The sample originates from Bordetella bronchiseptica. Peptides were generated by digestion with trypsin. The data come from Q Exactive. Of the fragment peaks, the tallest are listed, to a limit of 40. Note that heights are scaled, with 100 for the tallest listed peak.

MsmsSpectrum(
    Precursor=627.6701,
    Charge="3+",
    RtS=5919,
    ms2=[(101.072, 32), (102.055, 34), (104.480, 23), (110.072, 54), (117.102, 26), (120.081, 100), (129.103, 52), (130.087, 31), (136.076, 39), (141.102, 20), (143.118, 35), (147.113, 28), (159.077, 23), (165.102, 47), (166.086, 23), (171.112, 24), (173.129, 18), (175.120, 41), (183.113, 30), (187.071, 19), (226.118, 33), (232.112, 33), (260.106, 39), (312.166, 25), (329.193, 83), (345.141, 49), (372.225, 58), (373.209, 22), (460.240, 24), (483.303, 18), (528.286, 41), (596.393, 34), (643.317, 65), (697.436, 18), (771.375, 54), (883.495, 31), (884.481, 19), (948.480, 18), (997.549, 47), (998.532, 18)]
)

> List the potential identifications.
RQVVLTGENLQDAQPGR
Assignment confidence: 0.99

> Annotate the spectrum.
175.12 [y(1)] | 329.19 [y(3)] | 165.10 [y(3)++] | 528.29 [y(5)] | 643.32 [y(6)] | 771.38 [y(7)] | 483.30 [b(4)] | 596.39 [b(5)] | 697.44 [b(6)] | 883.50 [b(8)] | 997.55 [b(9)] | 312.17 [y(3)-NH3] | 101.07 [Q immonium] | 102.06 [E immonium]

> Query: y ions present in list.
y1, y3, y5, y6 and y7.